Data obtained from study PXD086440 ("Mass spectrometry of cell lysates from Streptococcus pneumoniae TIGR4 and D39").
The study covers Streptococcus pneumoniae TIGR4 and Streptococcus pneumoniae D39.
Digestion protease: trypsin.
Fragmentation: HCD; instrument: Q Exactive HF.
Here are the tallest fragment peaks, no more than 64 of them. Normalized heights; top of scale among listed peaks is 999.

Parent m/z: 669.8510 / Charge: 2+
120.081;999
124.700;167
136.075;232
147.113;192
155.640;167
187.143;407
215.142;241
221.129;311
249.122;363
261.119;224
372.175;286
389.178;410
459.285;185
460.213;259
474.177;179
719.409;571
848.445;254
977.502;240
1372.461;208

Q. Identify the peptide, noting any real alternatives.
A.
1. LTFEEPYQAIK (99%)

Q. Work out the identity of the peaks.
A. 147.113: y1; 459.285: y4; 719.409: y6; 848.445: y7; 977.502: y8; 215.142: b2; 187.143: a2; 221.129: internal-TF-CO; 249.122: internal-TF; 120.081: immonium F; 136.075: immonium Y

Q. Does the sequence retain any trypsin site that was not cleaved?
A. No site was missed.

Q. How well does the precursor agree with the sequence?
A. The theoretical value, m/z 669.8506, yields a relative error of +0.5 ppm.